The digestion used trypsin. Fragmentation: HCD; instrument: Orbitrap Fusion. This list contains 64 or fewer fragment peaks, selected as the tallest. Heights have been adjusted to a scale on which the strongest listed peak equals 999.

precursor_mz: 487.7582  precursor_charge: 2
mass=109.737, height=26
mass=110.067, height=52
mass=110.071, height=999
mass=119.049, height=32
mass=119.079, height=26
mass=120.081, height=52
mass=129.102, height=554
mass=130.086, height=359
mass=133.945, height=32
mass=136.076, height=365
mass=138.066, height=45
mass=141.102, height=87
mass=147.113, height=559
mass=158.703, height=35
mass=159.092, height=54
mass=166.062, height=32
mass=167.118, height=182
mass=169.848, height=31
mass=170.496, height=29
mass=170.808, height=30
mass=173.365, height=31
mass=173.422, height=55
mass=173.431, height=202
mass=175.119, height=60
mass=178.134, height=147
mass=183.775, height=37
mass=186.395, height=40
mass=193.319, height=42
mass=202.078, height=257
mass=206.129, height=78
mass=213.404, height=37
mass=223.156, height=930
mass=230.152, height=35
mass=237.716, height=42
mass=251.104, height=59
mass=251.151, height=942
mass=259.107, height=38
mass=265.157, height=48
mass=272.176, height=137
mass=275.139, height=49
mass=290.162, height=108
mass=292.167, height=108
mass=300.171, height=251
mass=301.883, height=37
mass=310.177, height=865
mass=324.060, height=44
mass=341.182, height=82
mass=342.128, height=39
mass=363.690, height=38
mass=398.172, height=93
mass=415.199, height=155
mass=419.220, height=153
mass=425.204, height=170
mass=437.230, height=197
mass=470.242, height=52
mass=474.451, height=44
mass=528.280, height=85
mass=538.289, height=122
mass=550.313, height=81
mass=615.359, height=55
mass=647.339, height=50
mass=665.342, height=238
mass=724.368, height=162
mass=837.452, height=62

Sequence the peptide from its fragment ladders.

From precursor m/z 487.7582 and charge 2+, the neutral mass comes to 973.502 Da.

y ions in order from the C-terminus, measured from water plus a proton (19.018):
y1 147.113: +128.095 = K
y2 310.177: +163.064 = Y
y3 425.204: +115.027 = D
y4 538.289: +113.085 = L/I
y5 724.368: +186.079 = W
y6 837.452: +113.084 = L/I
Gap from the last y ion to MH+: 137.06 = H

b series from the N-terminal end, starting value H+ (1.007):
b2 251.151: +250.144 = a gap that fits H + L/I (order open)
b3 437.230: +186.079 = W
b4 550.313: +113.083 = L/I
b5 665.342: +115.029 = D
Taking water and the last b ion from MH+ leaves 291.16 = a gap that fits K + Y (order open)

The peptide matched here is HLWLDYK; its mass is calculated as 973.502 Da. The ladders do not distinguish L from I.

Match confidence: 99%
Peak assignments: 110.071 imm H | 129.102 y1-H2O | 130.086 y1-NH3 | 136.076 imm Y | 147.113 y1 | 159.092 imm W | 223.156 a2 | 251.151 b2 | 272.176 internal-LW-CO | 292.167 y2-H2O | 300.171 internal-LW | 310.177 y2 | 415.199 internal-WLD | 419.220 b3-H2O | 425.204 y3 | 437.230 b3 | 528.280 internal-LWLD | 538.289 y4 | 550.313 b4 | 665.342 b5 | 724.368 y5 | 837.452 y6